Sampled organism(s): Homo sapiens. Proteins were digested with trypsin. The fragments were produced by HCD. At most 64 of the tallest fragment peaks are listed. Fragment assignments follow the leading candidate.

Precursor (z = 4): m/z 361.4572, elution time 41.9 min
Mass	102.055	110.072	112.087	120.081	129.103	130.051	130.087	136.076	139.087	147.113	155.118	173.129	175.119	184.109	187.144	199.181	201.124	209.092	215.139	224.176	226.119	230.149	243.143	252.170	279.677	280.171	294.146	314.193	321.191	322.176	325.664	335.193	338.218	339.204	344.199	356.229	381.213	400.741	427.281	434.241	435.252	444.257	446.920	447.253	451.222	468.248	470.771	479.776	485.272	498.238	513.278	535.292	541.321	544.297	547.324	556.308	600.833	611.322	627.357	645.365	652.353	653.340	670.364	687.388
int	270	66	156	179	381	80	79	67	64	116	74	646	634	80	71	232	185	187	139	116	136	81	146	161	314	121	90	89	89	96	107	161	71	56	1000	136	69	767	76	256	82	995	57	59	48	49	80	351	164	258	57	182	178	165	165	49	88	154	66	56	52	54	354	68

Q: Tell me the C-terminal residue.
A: That is arginine (R).

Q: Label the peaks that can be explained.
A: 175.119 (y1 +R); 279.677 (y4^2 +NLR); 687.388 (y5 +E); 344.199 (y5^2); 400.741 (y6^2 +I); 444.257 (y7^2 +S); 479.776 (y8^2 +A); 544.297 (y9^2 +E); 600.833 (y10^2 +L); 243.143 (b2 +NK); 356.229 (b3 +L); 485.272 (b4 +E); 556.308 (b5 +A); 322.176 (b6^2 +S); 314.193 (y2-NH3); 427.281 (y3-NH3); 541.321 (y4-NH3); 670.364 (y5-NH3); 335.193 (y5-H2O^2); 435.252 (y7-H2O^2); 470.771 (y8-H2O^2); 535.292 (y9-H2O^2); 226.119 (b2-NH3); 338.218 (b3-H2O); 339.204 (b3-NH3); 468.248 (b4-NH3); 173.129 (internal-SI-CO); 201.124 (internal-SI); 513.278 (internal-ENLR); 102.055 (imm(E)); 112.087 (imm(R-NH3))

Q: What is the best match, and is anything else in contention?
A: NKLEASIENLRR
Certainty: 99%
Alternatives: none

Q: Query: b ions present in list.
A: b2, b3, b4, b5 and b6.

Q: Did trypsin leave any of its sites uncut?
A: 2 in total, after K2 and R11.

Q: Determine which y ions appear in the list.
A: y1, y4, y5, y6, y7, y8, y9 and y10.